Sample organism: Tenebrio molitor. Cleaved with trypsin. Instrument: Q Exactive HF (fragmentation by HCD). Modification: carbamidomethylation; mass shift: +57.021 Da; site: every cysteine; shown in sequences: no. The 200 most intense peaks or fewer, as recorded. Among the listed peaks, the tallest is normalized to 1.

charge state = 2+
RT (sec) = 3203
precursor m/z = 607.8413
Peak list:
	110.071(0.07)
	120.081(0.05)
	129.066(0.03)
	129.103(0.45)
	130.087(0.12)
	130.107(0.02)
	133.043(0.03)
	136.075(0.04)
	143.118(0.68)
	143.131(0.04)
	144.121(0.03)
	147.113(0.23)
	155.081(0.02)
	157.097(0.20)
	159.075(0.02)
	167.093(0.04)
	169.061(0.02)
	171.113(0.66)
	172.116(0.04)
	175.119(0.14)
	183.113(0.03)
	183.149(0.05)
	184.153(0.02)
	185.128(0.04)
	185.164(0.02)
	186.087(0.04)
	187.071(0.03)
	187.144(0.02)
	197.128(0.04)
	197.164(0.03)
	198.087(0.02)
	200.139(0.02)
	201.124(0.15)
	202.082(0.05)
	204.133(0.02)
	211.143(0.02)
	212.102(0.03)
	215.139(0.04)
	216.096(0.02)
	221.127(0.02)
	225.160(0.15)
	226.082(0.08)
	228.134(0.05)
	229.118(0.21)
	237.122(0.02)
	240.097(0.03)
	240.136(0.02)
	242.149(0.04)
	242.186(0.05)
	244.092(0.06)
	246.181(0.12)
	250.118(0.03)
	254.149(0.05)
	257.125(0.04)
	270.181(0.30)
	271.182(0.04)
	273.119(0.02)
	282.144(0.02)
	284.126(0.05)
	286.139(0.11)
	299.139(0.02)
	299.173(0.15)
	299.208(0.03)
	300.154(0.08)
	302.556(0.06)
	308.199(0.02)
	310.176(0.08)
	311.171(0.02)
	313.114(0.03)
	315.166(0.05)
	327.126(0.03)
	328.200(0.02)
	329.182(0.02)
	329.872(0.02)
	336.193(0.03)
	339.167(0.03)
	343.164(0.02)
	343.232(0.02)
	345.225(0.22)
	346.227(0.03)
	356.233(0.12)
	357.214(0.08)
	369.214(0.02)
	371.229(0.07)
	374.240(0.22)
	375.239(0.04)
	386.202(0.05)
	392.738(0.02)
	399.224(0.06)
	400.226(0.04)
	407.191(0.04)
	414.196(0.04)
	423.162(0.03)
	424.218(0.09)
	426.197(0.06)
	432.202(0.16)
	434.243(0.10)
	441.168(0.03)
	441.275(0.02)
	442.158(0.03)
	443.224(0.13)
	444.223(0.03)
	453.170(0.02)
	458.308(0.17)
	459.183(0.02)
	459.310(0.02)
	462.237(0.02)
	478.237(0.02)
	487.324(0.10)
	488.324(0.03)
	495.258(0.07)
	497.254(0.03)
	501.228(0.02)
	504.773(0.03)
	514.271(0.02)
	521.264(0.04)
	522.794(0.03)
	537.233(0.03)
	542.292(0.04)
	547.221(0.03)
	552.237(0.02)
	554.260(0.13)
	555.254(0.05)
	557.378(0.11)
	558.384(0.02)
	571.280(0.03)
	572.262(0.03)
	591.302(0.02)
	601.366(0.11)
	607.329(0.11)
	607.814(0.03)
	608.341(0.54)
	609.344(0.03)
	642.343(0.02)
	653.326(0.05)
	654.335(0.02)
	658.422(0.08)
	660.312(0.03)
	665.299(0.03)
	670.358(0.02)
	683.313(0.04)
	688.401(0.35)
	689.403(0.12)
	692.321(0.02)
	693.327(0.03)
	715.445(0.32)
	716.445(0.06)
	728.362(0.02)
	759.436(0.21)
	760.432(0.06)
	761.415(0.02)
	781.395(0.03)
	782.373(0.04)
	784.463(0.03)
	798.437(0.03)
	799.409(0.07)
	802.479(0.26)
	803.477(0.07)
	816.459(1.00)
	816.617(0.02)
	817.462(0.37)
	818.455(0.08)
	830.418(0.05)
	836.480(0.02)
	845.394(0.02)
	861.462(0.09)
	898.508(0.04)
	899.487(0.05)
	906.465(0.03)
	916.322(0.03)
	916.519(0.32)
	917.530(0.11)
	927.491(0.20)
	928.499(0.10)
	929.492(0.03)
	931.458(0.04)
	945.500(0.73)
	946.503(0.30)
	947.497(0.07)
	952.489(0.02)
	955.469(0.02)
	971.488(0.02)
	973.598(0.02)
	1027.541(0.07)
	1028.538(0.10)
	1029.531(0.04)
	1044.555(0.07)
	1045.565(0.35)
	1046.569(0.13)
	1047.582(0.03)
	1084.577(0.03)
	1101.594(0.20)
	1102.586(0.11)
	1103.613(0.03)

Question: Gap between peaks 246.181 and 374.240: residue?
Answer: The spacing comes out at 128.059. That corresponds to glutamine (Q), residue mass 128.059.

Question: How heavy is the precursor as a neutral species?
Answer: M = (m/z − 1.00728) × 2 = 1213.668 Da.

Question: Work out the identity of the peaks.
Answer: 147.113 (y1), 246.181 (y2), 374.240 (y3), 487.324 (y4), 601.366 (y5), 688.401 (y6), 759.436 (y7), 816.459 (y8), 945.500 (y9), 522.794 (y10 2+), 1101.594 (y11), 171.113 (b2), 270.181 (b3), 399.224 (b4), 728.362 (b8), 129.103 (y1-H2O), 130.087 (y1-NH3), 357.214 (y3-NH3), 336.193 (y6-NH3 2+), 927.491 (y9-H2O), 1027.541 (y10-NH3), 514.271 (y10-NH3 2+), 542.292 (y11-H2O 2+), 143.118 (a2), 242.186 (a3), 371.229 (a4), 129.066 (internal GA), 157.097 (internal GV), 159.075 (internal AS), 169.061 (internal EG-H2O), 187.071 (internal EG), 198.087 (internal GAS-H2O), 200.139 (internal NI-CO), 201.124 (internal VE-CO), 202.082 (internal SN), 216.096 (internal GAS), 228.134 (internal NI), 229.118 (internal VE), 242.149 (internal IQ), 273.119 (internal ASN), 286.139 (internal GVE), 315.166 (internal SNI), 343.164 (internal GVEG), 386.202 (internal ASNI), 443.224 (internal SNIQ), 130.107 (y1-H2O M+1), 144.121 (a2 M+1), 172.116 (b2 M+1), 271.182 (b3 M+1), 488.324 (y4 M+1), 689.403 (y6 M+1), 760.432 (y7 M+1), 817.462 (y8 M+1), 928.499 (y9-H2O M+1), 946.503 (y9 M+1), 947.497 (y9 M+2)

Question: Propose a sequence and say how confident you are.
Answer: {"LGVEGASNIQVK": "secure"}

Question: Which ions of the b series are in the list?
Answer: b2, b3, b4 and b8.

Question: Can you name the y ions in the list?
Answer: y1, y2, y3, y4, y5, y6, y7, y8, y9, y10 and y11.

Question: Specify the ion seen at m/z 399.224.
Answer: Peak m/z 399.224 -> b4: the first 4 residues (LGVE), charge 1+.